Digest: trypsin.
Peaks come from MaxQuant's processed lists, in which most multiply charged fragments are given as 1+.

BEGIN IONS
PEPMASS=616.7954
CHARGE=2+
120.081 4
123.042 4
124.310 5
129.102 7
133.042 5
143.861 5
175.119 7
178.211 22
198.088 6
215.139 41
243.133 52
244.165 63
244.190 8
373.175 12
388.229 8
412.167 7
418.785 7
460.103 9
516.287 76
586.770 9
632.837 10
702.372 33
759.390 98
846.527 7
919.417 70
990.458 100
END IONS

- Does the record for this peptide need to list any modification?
  Yes, the following: carbamidomethylation on C4.

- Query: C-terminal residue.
  Arginine (R)

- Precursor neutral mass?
  1231.576 Da, calculated as (m/z − 1.00728) × 2.

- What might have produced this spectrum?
  LEAC[Carbamidomethyl]GWGAAAAR (secure)

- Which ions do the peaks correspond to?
    133.042 imm(C(cam))
  175.119 y1
  215.139 a2
  243.133 b2
  388.229 y4
  516.287 y6
  702.372 y7
  759.390 y8
  919.417 y9
  990.458 y10

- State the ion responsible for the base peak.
  The peak at m/z 990.458 is assigned to y10, which represents the last 10 residues (ACGWGAAAAR), charge 1+.